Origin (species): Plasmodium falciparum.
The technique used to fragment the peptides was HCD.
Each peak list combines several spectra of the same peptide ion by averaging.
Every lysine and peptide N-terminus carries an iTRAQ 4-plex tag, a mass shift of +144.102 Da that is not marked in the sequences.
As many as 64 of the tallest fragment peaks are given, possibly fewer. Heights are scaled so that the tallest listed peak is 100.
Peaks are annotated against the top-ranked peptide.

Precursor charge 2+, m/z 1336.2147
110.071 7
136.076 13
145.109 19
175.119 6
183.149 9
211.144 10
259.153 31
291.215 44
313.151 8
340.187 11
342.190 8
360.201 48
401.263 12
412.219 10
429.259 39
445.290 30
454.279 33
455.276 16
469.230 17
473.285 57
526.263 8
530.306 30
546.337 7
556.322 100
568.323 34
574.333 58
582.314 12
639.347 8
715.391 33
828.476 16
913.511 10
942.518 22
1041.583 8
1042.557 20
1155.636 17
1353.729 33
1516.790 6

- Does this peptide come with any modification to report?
  No, none to report.

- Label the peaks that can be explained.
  {"y1": 291.22, "y2": 454.28, "y3": 568.32, "y4": 715.39, "y5": 828.48, "y6": 942.52, "y7": 1041.58, "y10": 1353.73, "b1": 259.15, "b2": 360.20, "b3": 473.29, "b4": 574.33, "b7": 913.51, "b8": 1042.56, "b9": 1155.64, "b2-H2O": 342.19, "b3-H2O": 455.28, "b4-H2O": 556.32, "a3": 445.29, "a4": 546.34, "int PL-CO": 183.15, "int PL": 211.14, "int PTN": 313.15, "int PLE": 340.19, "int PTNV": 412.22, "int PLEE": 469.23, "int PTNVN": 526.26, "int PLEEL": 582.31, "int PTNVNL": 639.35, "Y immonium": 136.08, "tag ion": 145.11}

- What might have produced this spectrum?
  NTLTPLEELYPTNVNLFNYK
P(correct): 99%

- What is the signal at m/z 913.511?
  That's b7 at m/z 913.511, in other words the first 7 residues (NTLTPLE), charge 1+.